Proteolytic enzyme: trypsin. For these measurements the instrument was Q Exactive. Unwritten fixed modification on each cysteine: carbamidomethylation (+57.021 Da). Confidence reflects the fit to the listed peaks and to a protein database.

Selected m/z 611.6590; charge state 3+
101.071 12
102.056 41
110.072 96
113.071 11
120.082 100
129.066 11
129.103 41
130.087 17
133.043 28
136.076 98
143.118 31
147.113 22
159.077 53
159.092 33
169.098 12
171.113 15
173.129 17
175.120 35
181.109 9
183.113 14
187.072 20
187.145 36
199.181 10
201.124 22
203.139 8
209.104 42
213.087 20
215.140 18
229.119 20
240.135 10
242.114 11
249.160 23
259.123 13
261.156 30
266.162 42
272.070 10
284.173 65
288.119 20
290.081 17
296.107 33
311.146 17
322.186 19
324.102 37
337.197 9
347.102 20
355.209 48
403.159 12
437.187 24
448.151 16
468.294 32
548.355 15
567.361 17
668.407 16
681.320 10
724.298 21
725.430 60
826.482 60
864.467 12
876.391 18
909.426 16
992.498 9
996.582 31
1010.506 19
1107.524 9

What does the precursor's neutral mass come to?
1831.955 Da, i.e. (m/z − 1.00728) × 3.

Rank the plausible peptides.
1) TGECYILGLTGTVIAHK, 0.99

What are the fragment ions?
147.113 = y1+ | 284.173 = y2+ | 355.209 = y3+ | 468.294 = y4+ | 567.361 = y5+ | 668.407 = y6+ | 725.430 = y7+ | 826.482 = y8+ | 996.582 = y10+ | 159.077 = b2+ | 288.119 = b3+ | 448.151 = b4+ | 724.298 = b6+ | 129.103 = y1-H2O+ | 130.087 = y1-NH3+ | 266.162 = y2-H2O+ | 337.197 = y3-H2O+ | 876.391 = b8-H2O+ | 143.118 = internal-LG-CO | 171.113 = internal-LG | 173.129 = internal-TV-CO | 181.109 = internal-AH-CO | 183.113 = internal-TV-H2O | 187.072 = internal-GE | 187.145 = internal-LT-CO | 201.124 = internal-TV | 209.104 = internal-AH | 215.140 = internal-LT | 272.070 = internal-EC-H2O | 290.081 = internal-EC | 296.107 = internal-CY-CO | 322.186 = internal-IAH | 324.102 = internal-CY | 347.102 = internal-GEC | 437.187 = internal-CYI | 102.056 = Imm-E | 110.072 = Imm-H | 133.043 = Imm-C(cam) | 136.076 = Imm-Y

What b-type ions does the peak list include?
b2, b3, b4 and b6.